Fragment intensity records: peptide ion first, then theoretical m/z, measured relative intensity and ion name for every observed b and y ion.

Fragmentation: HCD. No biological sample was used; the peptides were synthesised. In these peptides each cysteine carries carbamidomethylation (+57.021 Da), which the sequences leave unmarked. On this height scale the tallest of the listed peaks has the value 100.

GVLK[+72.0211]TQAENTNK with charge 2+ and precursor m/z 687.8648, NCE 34
peak(147.113, 18) <y(1)>
peak(157.097, 19) <b(2)>
peak(261.156, 9) <y(2)>
peak(270.181, 15) <b(3)>
peak(362.203, 12) <y(3)>
peak(470.297, 6) <b(4)>
peak(476.246, 41) <y(4)>
peak(553.278, 7) <y(9)++>
peak(571.345, 2) <b(5)>
peak(605.289, 13) <y(5)>
peak(609.820, 3) <y(10)++>
peak(676.326, 29) <y(6)>
peak(804.385, 22) <y(7)>
peak(905.432, 100) <y(8)>
peak(1105.548, 34) <y(9)>
peak(1218.632, 14) <y(10)>

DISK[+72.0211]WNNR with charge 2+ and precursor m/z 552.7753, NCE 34
peak(175.119, 17) <y(1)>
peak(229.118, 17) <b(2)>
peak(289.162, 8) <y(2)>
peak(316.150, 2) <b(3)>
peak(395.204, 6) <y(5)++>
peak(403.205, 22) <y(3)>
peak(438.720, 3) <y(6)++>
peak(589.284, 78) <y(4)>
peak(789.400, 22) <y(5)>
peak(876.432, 100) <y(6)>

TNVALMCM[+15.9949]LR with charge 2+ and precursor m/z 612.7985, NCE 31
peak(175.119, 17) <y(1)>
peak(216.098, 100) <b(2)>
peak(288.203, 4) <y(2)>
peak(315.166, 21) <b(3)>
peak(363.658, 1) <y(5)++>
peak(386.203, 12) <b(4)>
peak(435.238, 2) <y(3)>
peak(455.719, 1) <y(7)++>
peak(630.328, 1) <b(6)>
peak(726.310, 2) <y(5)>
peak(910.431, 1) <y(7)>

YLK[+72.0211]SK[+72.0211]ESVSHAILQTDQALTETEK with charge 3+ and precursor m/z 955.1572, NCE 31
peak(147.113, 35) <y(1)>
peak(276.155, 8) <y(2)>
peak(277.155, 46) <b(2)>
peak(360.692, 1) <y(6)++>
peak(377.203, 24) <y(3)>
peak(396.211, 5) <y(7)++>
peak(477.271, 100) <b(3)>
peak(506.246, 24) <y(4)>
peak(564.303, 16) <b(4)>
peak(607.293, 54) <y(5)>
peak(632.307, 5) <y(11)++>
peak(652.330, 22) <b(10)++>
peak(687.849, 37) <b(11)++>
peak(688.849, 11) <y(12)++>
peak(720.377, 35) <y(6)>
peak(744.391, 12) <b(12)++>
peak(745.391, 3) <y(13)++>
peak(764.419, 4) <b(5)>
peak(791.415, 19) <y(7)>
peak(800.933, 4) <b(13)++>
peak(849.439, 25) <y(15)++>
peak(864.962, 3) <b(14)++>
peak(892.955, 3) <y(16)++>
peak(893.461, 15) <b(6)>
peak(915.486, 2) <b(15)++>
peak(919.473, 22) <y(8)>
peak(942.489, 7) <y(17)++>
peak(972.999, 1) <b(16)++>
peak(980.494, 4) <b(7)>
peak(986.005, 9) <y(18)++>
peak(1034.500, 29) <y(9)>
peak(1037.029, 2) <b(17)++>
peak(1050.526, 11) <y(19)++>
peak(1072.547, 12) <b(18)++>
peak(1079.562, 33) <b(8)>
peak(1129.089, 1) <b(19)++>
peak(1135.548, 48) <y(10)>
peak(1150.584, 21) <y(20)++>
peak(1166.594, 6) <b(9)>
peak(1194.100, 43) <y(21)++>
peak(1263.606, 26) <y(11)>
peak(1294.158, 40) <y(22)++>
peak(1294.658, 41) <b(22)++>
peak(1303.653, 3) <b(10)>
peak(1350.701, 3) <y(23)++>
peak(1359.179, 2) <b(23)++>
peak(1374.690, 1) <b(11)>
peak(1376.690, 36) <y(12)>
peak(1487.774, 7) <b(12)>
peak(1489.774, 17) <y(13)>
peak(1560.812, 6) <y(14)>
peak(1600.858, 4) <b(13)>
peak(1697.870, 1) <y(15)>
peak(1728.917, 4) <b(14)>
peak(1784.902, 6) <y(16)>
peak(1883.971, 1) <y(17)>

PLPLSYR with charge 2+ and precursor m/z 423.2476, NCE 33
peak(175.119, 22) <y(1)>
peak(211.144, 17) <b(2)>
peak(318.179, 16) <y(5)++>
peak(338.182, 3) <y(2)>
peak(374.721, 1) <y(6)++>
peak(425.214, 21) <y(3)>
peak(538.298, 22) <y(4)>
peak(635.351, 100) <y(5)>
peak(748.435, 6) <y(6)>

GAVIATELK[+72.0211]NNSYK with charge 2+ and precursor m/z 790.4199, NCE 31
peak(129.066, 4) <b(2)>
peak(147.113, 15) <y(1)>
peak(228.134, 100) <b(3)>
peak(310.176, 5) <y(2)>
peak(341.218, 15) <b(4)>
peak(397.208, 8) <y(3)>
peak(412.255, 7) <b(5)>
peak(511.251, 14) <y(4)>
peak(534.272, 2) <y(8)++>
peak(584.796, 2) <y(9)++>
peak(620.314, 2) <y(10)++>
peak(625.294, 33) <y(5)>
peak(642.346, 7) <b(7)>
peak(676.856, 1) <y(11)++>
peak(717.367, 1) <b(13)++>
peak(726.391, 5) <y(12)++>
peak(755.430, 3) <b(8)>
peak(825.410, 33) <y(6)>
peak(938.494, 30) <y(7)>
peak(955.546, 1) <b(9)>
peak(1067.537, 19) <y(8)>
peak(1069.589, 1) <b(10)>
peak(1168.584, 36) <y(9)>
peak(1239.622, 41) <y(10)>
peak(1270.664, 1) <b(12)>
peak(1352.706, 11) <y(11)>

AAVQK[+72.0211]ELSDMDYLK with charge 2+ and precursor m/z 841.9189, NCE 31
peak(143.081, 44) <b(2)>
peak(147.113, 63) <y(1)>
peak(242.150, 70) <b(3)>
peak(260.197, 34) <y(2)>
peak(370.208, 26) <b(4)>
peak(423.260, 31) <y(3)>
peak(436.197, 21) <y(7)++>
peak(450.245, 5) <b(8)++>
peak(538.287, 6) <y(4)>
peak(570.325, 26) <b(5)>
peak(657.318, 1) <y(10)++>
peak(669.328, 25) <y(5)>
peak(699.367, 14) <b(6)>
peak(721.348, 20) <y(11)++>
peak(784.355, 25) <y(6)>
peak(806.400, 14) <y(13)++>
peak(812.451, 6) <b(7)>
peak(871.387, 66) <y(7)>
peak(984.471, 80) <y(8)>
peak(1014.510, 2) <b(9)>
peak(1113.513, 100) <y(9)>
peak(1145.551, 2) <b(10)>
peak(1260.578, 1) <b(11)>
peak(1313.629, 84) <y(10)>
peak(1441.688, 4) <y(11)>

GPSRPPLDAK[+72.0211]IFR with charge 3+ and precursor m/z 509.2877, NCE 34
peak(155.081, 30) <b(2)>
peak(175.119, 36) <y(1)>
peak(199.611, 2) <b(4)++>
peak(218.139, 3) <y(3)++>
peak(242.114, 3) <b(3)>
peak(248.137, 31) <b(5)++>
peak(296.664, 35) <b(6)++>
peak(318.197, 7) <y(4)++>
peak(322.187, 42) <y(2)>
peak(353.206, 11) <b(7)++>
peak(353.716, 4) <y(5)++>
peak(398.215, 23) <b(4)>
peak(410.719, 5) <b(8)++>
peak(435.271, 70) <y(3)>
peak(446.238, 5) <b(9)++>
peak(495.267, 10) <b(5)>
peak(516.298, 3) <y(8)++>
peak(546.296, 5) <b(10)++>
peak(564.824, 11) <y(9)++>
peak(635.388, 50) <y(4)>
peak(642.875, 11) <y(10)++>
peak(686.391, 100) <y(11)++>
peak(705.404, 9) <b(7)>
peak(706.425, 65) <y(5)>
peak(734.917, 5) <y(12)++>
peak(820.431, 27) <b(8)>
peak(821.452, 93) <y(6)>
peak(934.536, 12) <y(7)>
peak(1031.588, 8) <y(8)>
peak(1091.584, 6) <b(10)>
peak(1128.641, 23) <y(9)>

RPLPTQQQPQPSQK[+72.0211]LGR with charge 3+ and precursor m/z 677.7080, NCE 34
peak(175.119, 16) <y(1)>
peak(232.140, 3) <y(2)>
peak(254.161, 12) <b(2)>
peak(345.224, 3) <y(3)>
peak(347.206, 2) <b(6)++>
peak(367.245, 23) <b(3)>
peak(411.235, 10) <b(7)++>
peak(429.246, 14) <y(7)++>
peak(464.298, 1) <b(4)>
peak(475.264, 7) <b(8)++>
peak(523.791, 3) <b(9)++>
peak(541.801, 3) <y(9)++>
peak(545.341, 4) <y(4)>
peak(565.346, 11) <b(5)>
peak(636.346, 1) <b(11)++>
peak(673.399, 4) <y(5)>
peak(693.404, 22) <b(6)>
peak(760.431, 7) <y(6)>
peak(821.463, 18) <b(7)>
peak(857.484, 100) <y(7)>
peak(949.521, 38) <b(8)>
peak(985.543, 7) <y(8)>
peak(1082.595, 62) <y(9)>
peak(1174.633, 5) <b(10)>
peak(1210.654, 1) <y(10)>

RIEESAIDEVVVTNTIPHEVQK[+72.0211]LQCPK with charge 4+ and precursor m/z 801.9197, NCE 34
peak(147.113, 16) <y(1)>
peak(244.166, 16) <y(2)>
peak(400.219, 6) <b(7)++>
peak(457.733, 6) <b(8)++>
peak(522.254, 13) <b(9)++>
peak(571.788, 12) <b(10)++>
peak(615.310, 7) <b(5)>
peak(686.347, 37) <b(6)>
peak(774.914, 6) <y(12)++>
peak(778.402, 9) <b(14)++>
peak(799.431, 36) <b(7)>
peak(914.458, 48) <b(8)>
peak(933.994, 11) <b(17)++>
peak(1043.500, 100) <b(9)>
peak(1142.569, 47) <b(10)>
peak(1146.107, 79) <y(19)++>
peak(1241.637, 12) <b(11)>
peak(1435.736, 4) <y(11)>

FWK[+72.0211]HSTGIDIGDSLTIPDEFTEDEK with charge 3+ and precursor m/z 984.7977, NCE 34
peak(147.113, 26) <y(1)>
peak(276.155, 10) <y(2)>
peak(334.155, 5) <b(2)>
peak(391.182, 4) <y(3)>
peak(520.225, 5) <y(4)>
peak(534.271, 7) <b(3)>
peak(555.235, 9) <y(9)++>
peak(572.775, 16) <b(9)++>
peak(621.273, 11) <y(5)>
peak(657.828, 6) <b(11)++>
peak(671.330, 5) <b(4)>
peak(715.341, 4) <b(12)++>
peak(758.362, 8) <b(5)>
peak(768.341, 13) <y(6)>
peak(897.384, 9) <y(7)>
peak(916.431, 8) <b(7)>
peak(1012.411, 9) <y(8)>
peak(1029.515, 16) <b(8)>
peak(1109.463, 100) <y(9)>
peak(1144.542, 26) <b(9)>
peak(1222.547, 13) <y(10)>
peak(1257.626, 12) <b(10)>
peak(1323.595, 13) <y(11)>
peak(1429.675, 7) <b(12)>

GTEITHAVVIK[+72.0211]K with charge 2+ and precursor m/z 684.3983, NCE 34
peak(147.113, 39) <y(1)>
peak(159.076, 16) <b(2)>
peak(288.119, 36) <b(3)>
peak(320.158, 2) <b(6)++>
peak(347.229, 100) <y(2)>
peak(401.203, 13) <b(4)>
peak(405.211, 2) <b(8)++>
peak(433.777, 27) <y(7)++>
peak(460.313, 34) <y(3)>
peak(484.300, 19) <y(8)++>
peak(502.251, 8) <b(5)>
peak(540.842, 11) <y(9)++>
peak(559.381, 27) <y(4)>
peak(605.364, 9) <y(10)++>
peak(639.310, 15) <b(6)>
peak(655.888, 4) <y(11)++>
peak(658.450, 27) <y(5)>
peak(710.347, 47) <b(7)>
peak(729.487, 50) <y(6)>
peak(809.415, 53) <b(8)>
peak(866.546, 46) <y(7)>
peak(908.484, 68) <b(9)>
peak(967.594, 55) <y(8)>
peak(1021.568, 45) <b(10)>
peak(1080.678, 14) <y(9)>
peak(1209.720, 5) <y(10)>
peak(1221.684, 10) <b(11)>

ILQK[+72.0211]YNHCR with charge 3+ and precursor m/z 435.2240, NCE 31
peak(175.119, 100) <y(1)>
peak(227.175, 23) <b(2)>
peak(236.608, 1) <y(3)++>
peak(293.629, 3) <y(4)++>
peak(355.234, 3) <b(3)>